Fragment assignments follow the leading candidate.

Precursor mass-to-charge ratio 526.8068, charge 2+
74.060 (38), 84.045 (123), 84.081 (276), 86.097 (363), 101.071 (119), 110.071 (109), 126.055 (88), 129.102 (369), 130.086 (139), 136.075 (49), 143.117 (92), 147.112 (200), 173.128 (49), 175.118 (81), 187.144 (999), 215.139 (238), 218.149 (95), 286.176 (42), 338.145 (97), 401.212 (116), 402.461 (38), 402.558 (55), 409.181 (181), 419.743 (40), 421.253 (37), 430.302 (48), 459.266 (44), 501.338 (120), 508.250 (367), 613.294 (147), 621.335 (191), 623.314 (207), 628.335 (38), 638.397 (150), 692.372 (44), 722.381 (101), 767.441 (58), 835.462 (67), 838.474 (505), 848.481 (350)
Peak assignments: 147.112 is y1, 218.149 is y2, 430.302 is y4, 501.338 is y5, 638.397 is y6, 767.441 is y7, 838.474 is y8, 419.743 is y8 2+, 215.139 is b2, 286.176 is b3, 623.314 is b6, 722.381 is b7, 835.462 is b8, 129.102 is y1-H2O, 130.086 is y1-NH3, 74.060 is a1, 187.144 is a2, 338.145 is int(AEH), 409.181 is int(AEHA), 421.253 is int(HAVI), 84.045 is Imm-E-H2O, 84.081 is Imm-K-NH3, 86.097 is Imm-L/I, 110.071 is Imm-H
Interpretation: TLAEHAVIAK
Assignment confidence: confident
Runners-up: none
Elemental formula: C47H81N13O14
Matched intensity: 71%
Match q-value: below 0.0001
Observed mass: 1051.599 Da

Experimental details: The analysed material came from Schistosoma mansoni. The sample: material: esophageal fragment of adult worm; time: adult, 45 days after mouse infection. Proteolytic enzyme: trypsin. The instrument used was Q Exactive HF.